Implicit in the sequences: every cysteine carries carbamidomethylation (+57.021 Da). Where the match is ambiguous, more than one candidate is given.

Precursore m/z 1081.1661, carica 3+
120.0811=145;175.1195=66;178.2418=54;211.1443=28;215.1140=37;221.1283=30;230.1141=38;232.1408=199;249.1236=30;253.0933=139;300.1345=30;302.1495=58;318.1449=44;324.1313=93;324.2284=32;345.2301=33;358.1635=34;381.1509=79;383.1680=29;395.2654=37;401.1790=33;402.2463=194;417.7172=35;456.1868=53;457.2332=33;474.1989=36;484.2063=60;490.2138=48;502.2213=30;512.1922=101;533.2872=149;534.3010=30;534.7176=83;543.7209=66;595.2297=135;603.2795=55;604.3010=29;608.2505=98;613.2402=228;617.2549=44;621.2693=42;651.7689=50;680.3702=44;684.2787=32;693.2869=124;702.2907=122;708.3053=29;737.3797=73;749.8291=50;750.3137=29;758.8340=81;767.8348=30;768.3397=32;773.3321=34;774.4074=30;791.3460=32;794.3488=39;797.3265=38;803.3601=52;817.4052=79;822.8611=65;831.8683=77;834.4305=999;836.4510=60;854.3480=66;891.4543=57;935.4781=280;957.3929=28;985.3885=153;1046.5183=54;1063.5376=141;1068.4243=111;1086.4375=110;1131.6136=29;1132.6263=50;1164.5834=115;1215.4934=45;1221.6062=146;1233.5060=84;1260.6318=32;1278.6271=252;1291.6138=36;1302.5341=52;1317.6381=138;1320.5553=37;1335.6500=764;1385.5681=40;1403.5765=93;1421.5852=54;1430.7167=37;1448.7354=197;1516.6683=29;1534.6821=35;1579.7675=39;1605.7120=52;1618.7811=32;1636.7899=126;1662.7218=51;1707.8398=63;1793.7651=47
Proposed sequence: DHAGMTPSGMTFSTLAGMIGGGTQTPGFMGIGR
How sure: 99%
PTMs: none
Calculated monoisotopic mass: 3240.4824 Da
Mass error: -1.8 ppm
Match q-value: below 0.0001
Source protein: Carbon monoxide dehydrogenase/acetyl-CoA synthase subunit alpha (P27988)
Location: 617-649
Taxon: Moorella thermoacetica
Precursor neutral mass: 3240.476 Da
Stretches of unproven order: D1-H2, P7-S8, S13-T14, G27-F28, G30-I31
Peak assignments:
120.0811 immonium F
175.1195 y1
215.1140 y2-17
221.1283 internal TF-28
230.1141 internal TQ
232.1408 y2
249.1236 internal TF
253.0933 b2
302.1495 internal PGF
324.1313 b3
381.1509 b4
402.2463 y4
417.7172 y8^2
474.1989 internal PSGMT
490.2138 internal PGFMG
512.1922 b5
533.2872 y5
534.7176 b11-18^2
543.7209 b11^2
595.2297 b6-18
608.2505 b12-18^2
613.2402 b6
617.2549 b12^2
621.2693 internal PSGMTF
651.7689 b13-18^2
702.2907 b14-18^2
737.3797 y7
758.8340 b15-18^2
767.8348 b15^2
768.3397 b15^2 iso1
794.3488 b16-18^2
797.3265 b8
803.3601 b16^2
817.4052 y8-17
822.8611 b17-18^2
831.8683 b17^2
834.4305 y8
854.3480 b9
935.4781 y9
957.3929 a10
985.3885 b10
1046.5183 y10-17
1063.5376 y10
1068.4243 b11-18
1086.4375 b11
1164.5834 y11
1215.4934 b12-18
1221.6062 y12
1233.5060 b12
1278.6271 y13
1302.5341 b13-18
1317.6381 y14-18
1335.6500 y14
1403.5765 b14-18
1421.5852 b14
1430.7167 y15-18
1448.7354 y15
1516.6683 b15-18
1534.6821 b15
1579.7675 y16
1605.7120 b16
1618.7811 y17-18
1636.7899 y17
1662.7218 b17
1707.8398 y18
1793.7651 b18

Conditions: Sample organism: Moorella thermoacetica ATCC 39073. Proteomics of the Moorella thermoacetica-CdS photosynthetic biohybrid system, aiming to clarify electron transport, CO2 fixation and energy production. Sample details: strain: ATCC 39073. For digestion, trypsin was used. The measurements used Orbitrap Fusion Lumos as the mass spectrometer and HCD for fragmentation.